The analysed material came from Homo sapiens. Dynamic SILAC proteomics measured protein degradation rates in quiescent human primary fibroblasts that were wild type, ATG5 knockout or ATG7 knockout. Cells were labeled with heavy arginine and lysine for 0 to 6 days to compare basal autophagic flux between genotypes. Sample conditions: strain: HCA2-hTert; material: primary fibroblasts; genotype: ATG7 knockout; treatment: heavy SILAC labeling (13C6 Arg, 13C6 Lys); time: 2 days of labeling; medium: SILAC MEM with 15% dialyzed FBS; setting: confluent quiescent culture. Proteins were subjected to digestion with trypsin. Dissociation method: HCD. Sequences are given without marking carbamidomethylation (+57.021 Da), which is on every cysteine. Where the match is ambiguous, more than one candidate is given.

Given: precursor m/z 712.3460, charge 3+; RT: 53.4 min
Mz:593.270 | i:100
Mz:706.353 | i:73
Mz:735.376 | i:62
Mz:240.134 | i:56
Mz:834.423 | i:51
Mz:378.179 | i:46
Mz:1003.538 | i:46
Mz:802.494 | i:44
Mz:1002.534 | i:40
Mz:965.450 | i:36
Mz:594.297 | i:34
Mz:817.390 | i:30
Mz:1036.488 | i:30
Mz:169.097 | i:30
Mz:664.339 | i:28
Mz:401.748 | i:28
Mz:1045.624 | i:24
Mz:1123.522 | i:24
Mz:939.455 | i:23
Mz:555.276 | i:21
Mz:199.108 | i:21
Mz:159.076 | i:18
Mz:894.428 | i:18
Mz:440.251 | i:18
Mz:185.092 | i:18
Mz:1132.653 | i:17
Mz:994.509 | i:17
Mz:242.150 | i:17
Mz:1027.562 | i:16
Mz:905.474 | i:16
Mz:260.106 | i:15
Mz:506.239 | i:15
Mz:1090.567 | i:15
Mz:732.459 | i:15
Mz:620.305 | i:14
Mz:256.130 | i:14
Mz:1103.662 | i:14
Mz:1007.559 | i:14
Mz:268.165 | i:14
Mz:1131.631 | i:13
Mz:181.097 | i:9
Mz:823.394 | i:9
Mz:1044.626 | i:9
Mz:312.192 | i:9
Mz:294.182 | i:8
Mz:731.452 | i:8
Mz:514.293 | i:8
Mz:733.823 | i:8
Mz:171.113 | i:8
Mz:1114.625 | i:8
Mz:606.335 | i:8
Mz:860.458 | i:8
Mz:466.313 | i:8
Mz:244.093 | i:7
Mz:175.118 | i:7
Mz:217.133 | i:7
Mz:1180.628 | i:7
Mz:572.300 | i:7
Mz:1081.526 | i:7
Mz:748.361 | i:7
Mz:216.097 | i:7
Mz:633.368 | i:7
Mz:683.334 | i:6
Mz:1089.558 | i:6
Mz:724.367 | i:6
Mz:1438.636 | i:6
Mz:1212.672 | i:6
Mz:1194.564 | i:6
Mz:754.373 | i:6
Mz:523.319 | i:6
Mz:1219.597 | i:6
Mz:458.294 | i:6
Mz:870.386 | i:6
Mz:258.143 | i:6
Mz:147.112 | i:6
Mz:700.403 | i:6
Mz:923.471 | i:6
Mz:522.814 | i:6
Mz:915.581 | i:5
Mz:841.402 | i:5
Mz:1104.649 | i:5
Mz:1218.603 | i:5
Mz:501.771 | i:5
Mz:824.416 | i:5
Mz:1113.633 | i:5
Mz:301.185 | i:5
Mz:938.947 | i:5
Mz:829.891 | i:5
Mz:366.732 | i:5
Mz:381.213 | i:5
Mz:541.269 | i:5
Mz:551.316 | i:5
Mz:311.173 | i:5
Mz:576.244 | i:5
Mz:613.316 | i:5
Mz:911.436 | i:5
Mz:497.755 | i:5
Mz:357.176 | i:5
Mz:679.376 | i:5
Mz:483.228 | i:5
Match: ASVPTIQDQASAMQLSQCAK with an M+1 precursor
Estimated probability: 75%
Other possibilities: ASVPTIQDQ[Deamidated]ASAMQLSQCAK 10%
A deamidated peptide is hard to tell from a heavier isotope of the unmodified one.
Organism: Homo sapiens
Peak labels (best match): 147.11 -> y1, 378.18 -> y3, 506.24 -> y4, 593.27 -> y5, 706.35 -> y6, 965.45 -> y8, 483.23 -> y8^2, 1036.49 -> y9, 1123.52 -> y10, 1194.56 -> y11, 938.95 -> y17^2, 159.08 -> b2, 258.14 -> b3, 576.24 -> y5-NH3, 817.39 -> y7-NH3, 240.13 -> b3-H2O, 551.32 -> b6-H2O, 679.38 -> b7-H2O, 294.18 -> internal PTI-H2O, 312.19 -> internal PTI, 357.18 -> internal IQD, 440.25 -> internal PTIQ, 555.28 -> internal PTIQD, 683.33 -> internal PTIQDQ, 939.46 -> y17^2 M+1